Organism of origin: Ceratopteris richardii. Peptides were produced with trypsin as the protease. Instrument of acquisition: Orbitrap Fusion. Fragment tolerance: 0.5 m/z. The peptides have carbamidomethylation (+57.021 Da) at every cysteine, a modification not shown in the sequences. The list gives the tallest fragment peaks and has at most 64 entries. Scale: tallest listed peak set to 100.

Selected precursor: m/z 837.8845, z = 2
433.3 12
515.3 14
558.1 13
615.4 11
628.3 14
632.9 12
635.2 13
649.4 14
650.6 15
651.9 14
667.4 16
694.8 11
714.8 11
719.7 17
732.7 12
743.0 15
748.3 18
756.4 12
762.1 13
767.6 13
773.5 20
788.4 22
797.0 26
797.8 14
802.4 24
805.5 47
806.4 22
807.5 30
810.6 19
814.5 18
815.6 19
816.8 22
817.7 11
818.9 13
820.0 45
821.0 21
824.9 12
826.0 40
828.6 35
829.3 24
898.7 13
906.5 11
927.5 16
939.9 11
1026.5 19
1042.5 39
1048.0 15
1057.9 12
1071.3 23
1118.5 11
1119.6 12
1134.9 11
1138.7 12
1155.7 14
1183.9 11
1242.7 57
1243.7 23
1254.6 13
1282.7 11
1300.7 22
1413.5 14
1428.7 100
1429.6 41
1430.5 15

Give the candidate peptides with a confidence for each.
VM(+15.99)GESLDLM(+15.99)EYIDK
Est. probability: 99%

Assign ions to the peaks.
667.4 → y5
814.5 → y6
927.5 → y7
1042.5 → y8
1155.7 → y9
1242.7 → y10
1428.7 → y12
788.4 → y13²⁺
433.3 → b4
748.3 → b7
1300.7 → b11
1413.5 → b12
649.4 → y5-H2O
615.4 → b6-H2O
1119.6 → b10-H2O
1282.7 → b11-H2O
828.6 → precursor-H2O²⁺
1243.7 → y10+i
1429.6 → y12+i